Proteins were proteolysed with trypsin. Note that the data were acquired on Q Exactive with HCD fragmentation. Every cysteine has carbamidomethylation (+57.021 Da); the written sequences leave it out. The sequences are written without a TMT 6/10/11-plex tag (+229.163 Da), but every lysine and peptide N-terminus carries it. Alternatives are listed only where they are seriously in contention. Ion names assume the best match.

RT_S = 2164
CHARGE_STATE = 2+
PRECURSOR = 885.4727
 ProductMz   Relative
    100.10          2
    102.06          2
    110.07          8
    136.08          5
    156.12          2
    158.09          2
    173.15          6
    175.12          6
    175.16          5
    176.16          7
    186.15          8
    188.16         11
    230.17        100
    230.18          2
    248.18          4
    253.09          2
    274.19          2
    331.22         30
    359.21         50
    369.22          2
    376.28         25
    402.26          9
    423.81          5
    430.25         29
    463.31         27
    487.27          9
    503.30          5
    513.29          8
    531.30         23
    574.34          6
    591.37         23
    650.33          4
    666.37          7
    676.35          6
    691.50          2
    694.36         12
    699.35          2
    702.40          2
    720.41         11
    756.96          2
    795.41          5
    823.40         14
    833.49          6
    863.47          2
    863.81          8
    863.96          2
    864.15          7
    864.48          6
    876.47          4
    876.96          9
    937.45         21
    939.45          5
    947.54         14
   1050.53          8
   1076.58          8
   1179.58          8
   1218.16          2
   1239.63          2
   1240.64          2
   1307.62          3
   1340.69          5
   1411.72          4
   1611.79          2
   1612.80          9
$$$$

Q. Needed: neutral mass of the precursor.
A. First m/z − 1.00728, then × 2: 1768.931 Da.

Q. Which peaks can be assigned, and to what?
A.
* 376.28 = y1
* 463.31 = y2
* 591.37 = y3
* 720.41 = y4
* 833.49 = y5
* 947.54 = y6
* 1076.58 = y7
* 1239.63 = y8
* 1340.69 = y9
* 1411.72 = y10
* 359.21 = b1
* 430.25 = b2
* 531.30 = b3
* 694.36 = b4
* 823.40 = b5
* 937.45 = b6
* 1050.53 = b7
* 1179.58 = b8
* 574.34 = y3-NH3
* 702.40 = y4-H2O
* 513.29 = b3-H2O
* 676.35 = b4-H2O
* 331.22 = a1
* 402.26 = a2
* 503.30 = a3
* 666.37 = a4
* 795.41 = a5
* 876.47 = p-H2O++
* 876.96 = p-NH3++
* 102.06 = imm E
* 136.08 = imm Y
* 230.17 = whole tag
* 1240.64 = y8 isotope

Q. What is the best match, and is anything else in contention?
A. EATYENLEQSK (near certain, 99%)

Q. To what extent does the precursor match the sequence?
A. The calculated m/z is 885.4697, so the error is +3.4 ppm.

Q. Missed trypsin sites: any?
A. Missed cleavages: none.

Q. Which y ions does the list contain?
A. y1, y2, y3, y4, y5, y6, y7, y8, y9 and y10.

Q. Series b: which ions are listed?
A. b1, b2, b3, b4, b5, b6, b7 and b8.